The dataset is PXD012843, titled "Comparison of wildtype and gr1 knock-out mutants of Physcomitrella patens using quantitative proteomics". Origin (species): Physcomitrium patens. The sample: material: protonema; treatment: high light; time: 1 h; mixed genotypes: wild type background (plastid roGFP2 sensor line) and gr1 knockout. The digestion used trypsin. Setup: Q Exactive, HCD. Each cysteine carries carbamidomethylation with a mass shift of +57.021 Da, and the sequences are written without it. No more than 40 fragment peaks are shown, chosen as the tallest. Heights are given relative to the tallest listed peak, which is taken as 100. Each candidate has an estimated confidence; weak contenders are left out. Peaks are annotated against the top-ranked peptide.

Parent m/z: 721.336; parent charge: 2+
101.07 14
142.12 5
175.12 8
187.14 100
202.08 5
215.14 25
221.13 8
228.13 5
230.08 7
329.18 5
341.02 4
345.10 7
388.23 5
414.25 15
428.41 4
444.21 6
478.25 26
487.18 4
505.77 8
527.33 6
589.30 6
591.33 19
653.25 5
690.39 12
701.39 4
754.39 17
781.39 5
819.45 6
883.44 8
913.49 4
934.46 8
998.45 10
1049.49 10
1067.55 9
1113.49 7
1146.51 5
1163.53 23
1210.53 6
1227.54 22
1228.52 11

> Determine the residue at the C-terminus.
Arginine (R)

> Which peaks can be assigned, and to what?
175.12 [y(1)], 478.25 [y(4)], 591.33 [y(5)], 754.39 [y(6)], 883.44 [y(7)], 998.45 [y(8)], 1113.49 [y(9)], 1227.54 [y(10)], 215.14 [b(2)], 329.18 [b(3)], 444.21 [b(4)], 414.25 [y(4)-CH4SO], 527.33 [y(5)-CH4SO], 690.39 [y(6)-CH4SO], 1049.49 [y(9)-CH4SO], 1163.53 [y(10)-CH4SO], 187.14 [a(2)], 202.08 [int(ND-CO)], 230.08 [int(ND)], 345.10 [int(NDD)]

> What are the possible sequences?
{"TLNDDEYIGM[+15.9949]VR": "secure, 99%"}

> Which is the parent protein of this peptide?
Geranylgeranyl diphosphate reductase, chloroplastic (LOC112295439, A9U1T8), residues 193 to 204; the same sequence is also encoded elsewhere (other genes: 2).

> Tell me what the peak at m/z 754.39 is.
Assignment for m/z 754.39: y(6), i.e. the last 6 residues (YIGMVR), charge 1+.

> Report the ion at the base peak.
What appears at m/z 187.14 is a(2), namely the first 2 residues (TL), charge 1+, minus CO.